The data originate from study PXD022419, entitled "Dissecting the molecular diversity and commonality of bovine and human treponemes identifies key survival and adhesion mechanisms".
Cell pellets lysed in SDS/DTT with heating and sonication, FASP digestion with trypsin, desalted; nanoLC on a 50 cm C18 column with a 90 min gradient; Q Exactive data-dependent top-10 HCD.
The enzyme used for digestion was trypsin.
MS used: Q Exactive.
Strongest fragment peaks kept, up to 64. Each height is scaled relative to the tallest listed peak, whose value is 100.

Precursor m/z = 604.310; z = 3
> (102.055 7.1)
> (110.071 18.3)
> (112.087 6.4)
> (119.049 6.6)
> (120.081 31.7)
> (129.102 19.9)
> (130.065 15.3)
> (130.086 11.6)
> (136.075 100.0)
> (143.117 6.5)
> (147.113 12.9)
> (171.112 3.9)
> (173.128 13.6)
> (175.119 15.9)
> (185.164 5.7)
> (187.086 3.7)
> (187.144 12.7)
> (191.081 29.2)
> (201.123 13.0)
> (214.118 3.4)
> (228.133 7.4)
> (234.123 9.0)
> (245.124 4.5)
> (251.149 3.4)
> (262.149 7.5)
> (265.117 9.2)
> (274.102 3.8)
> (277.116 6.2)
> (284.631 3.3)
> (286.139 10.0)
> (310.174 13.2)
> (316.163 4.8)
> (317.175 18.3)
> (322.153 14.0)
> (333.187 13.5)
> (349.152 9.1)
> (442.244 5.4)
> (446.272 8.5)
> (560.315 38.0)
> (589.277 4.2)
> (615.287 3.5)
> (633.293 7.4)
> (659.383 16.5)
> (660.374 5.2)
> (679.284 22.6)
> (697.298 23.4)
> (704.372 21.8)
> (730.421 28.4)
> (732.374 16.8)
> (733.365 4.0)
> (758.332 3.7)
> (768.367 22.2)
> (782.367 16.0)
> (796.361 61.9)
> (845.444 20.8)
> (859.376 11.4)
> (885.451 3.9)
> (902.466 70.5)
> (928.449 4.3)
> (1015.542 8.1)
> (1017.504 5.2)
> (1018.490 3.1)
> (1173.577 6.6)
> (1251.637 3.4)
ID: RM[Oxidation]EYTVIGDAVNLASR (high, 99%)
Mods: oxidation on M2
Chemical formula: C76H127N23O26S
Monoisotopic mass: 1809.9043 Da
Intensity explained: 61%
Stretches of unproven order: R1-T5
Fragment assignments:
  175.12 y1
  262.15 y2
  333.19 y3
  446.27 y4
  560.32 y5
  659.38 y6
  730.42 y7
  845.44 y8
  902.47 y9
  1015.54 y10
  697.30 b5
  349.15 b5²⁺
  796.36 b6
  245.12 y2-NH3
  316.16 y3-NH3
  885.45 y9-NH3
  679.28 b5-H2O
  1017.50 b9-CH4SO
  768.37 a6
  143.12 int IG-CO
  171.11 int IG
  173.13 int TV-CO
  201.12 int TV
  214.12 int VN
  228.13 int NL
  265.12 int YT
  286.14 int IGD
  102.06 E immonium
  112.09 R-NH3 immonium
  136.08 Y immonium